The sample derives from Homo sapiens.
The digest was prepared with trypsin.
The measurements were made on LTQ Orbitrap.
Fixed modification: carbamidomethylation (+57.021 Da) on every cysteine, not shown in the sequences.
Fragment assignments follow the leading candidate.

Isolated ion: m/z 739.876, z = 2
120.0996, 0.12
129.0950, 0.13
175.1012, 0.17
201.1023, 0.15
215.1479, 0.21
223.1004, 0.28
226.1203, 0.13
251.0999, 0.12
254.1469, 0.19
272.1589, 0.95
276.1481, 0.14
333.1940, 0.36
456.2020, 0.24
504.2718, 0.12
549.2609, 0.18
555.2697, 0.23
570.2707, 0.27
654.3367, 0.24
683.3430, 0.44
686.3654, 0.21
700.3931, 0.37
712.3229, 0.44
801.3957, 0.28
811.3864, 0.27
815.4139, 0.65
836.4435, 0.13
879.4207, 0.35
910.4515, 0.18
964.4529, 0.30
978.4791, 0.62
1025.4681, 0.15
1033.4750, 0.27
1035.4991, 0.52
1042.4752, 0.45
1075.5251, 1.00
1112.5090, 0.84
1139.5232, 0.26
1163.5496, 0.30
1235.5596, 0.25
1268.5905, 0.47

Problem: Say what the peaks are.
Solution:
y2 333.1940
y4 549.2609
y5 712.3229
y6 811.3864
y7 910.4515
y8 1025.4681
y9 1112.5090
y10 1268.5905
y11^2 683.3430
internal PK[+27.9949]SD 456.2020
internal PK[+27.9949]SDV 555.2697
internal PK[+27.9949]SDVV 654.3367

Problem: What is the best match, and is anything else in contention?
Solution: IPK[+27.9949]SDVVYTDWK 0.90

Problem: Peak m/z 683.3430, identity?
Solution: At m/z 683.3430 the ion is y11^2, which denotes the last 11 residues (PKSDVVYTDWK), charge 2+.